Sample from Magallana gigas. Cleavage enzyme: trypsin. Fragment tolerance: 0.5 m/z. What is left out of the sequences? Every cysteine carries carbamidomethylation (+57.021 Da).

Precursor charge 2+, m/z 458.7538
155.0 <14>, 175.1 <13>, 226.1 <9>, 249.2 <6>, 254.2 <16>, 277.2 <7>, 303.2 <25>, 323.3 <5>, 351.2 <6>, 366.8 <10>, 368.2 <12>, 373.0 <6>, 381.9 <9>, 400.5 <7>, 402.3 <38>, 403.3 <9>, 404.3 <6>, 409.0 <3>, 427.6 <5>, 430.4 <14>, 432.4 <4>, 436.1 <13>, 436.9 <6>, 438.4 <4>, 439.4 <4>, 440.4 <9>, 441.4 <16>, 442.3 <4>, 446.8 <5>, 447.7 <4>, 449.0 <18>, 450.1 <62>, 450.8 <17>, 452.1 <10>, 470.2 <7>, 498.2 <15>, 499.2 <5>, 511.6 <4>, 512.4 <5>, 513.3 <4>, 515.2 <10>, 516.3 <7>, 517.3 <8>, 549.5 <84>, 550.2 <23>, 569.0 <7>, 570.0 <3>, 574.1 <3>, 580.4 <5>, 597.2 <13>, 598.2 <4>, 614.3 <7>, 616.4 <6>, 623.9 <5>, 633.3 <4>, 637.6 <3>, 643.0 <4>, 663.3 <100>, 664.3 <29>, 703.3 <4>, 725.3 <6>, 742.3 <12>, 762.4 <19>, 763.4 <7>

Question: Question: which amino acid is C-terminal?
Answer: R, arginine.

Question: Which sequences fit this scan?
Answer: GPVNFVQR
ID confidence: very high, 99%

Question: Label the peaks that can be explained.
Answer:
663.3  y5
549.5  y4
450.1  precursor-18(2+)
402.3  y3
664.3  y5 13C
303.2  y2
762.4  y6
254.2  b3
498.2  b5-17
430.4  y7(2+)
155.0  b2
597.2  b6-17
175.1  y1
742.3  b7
368.2  b4
515.2  b5
403.3  y3 13C
226.1  a3
381.9  y6(2+)
614.3  b6
763.4  y6 13C
725.3  b7-17
351.2  b4-17
499.2  b5-17 13C
598.2  b6-17 13C

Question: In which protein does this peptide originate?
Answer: 2-hydroxyacyl-CoA lyase 2 (CGI_10016018, K1QG61), residues 229 to 236; the same sequence is also encoded elsewhere (other genes: 1).

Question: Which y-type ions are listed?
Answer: y1, y2, y3, y4, y5, y6 and y7.

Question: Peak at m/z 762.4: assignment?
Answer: m/z 762.4 is identified as y6, representing the last 6 residues (VNFVQR), charge 1+.

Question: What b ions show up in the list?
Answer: b2, b3, b4, b5, b6 and b7.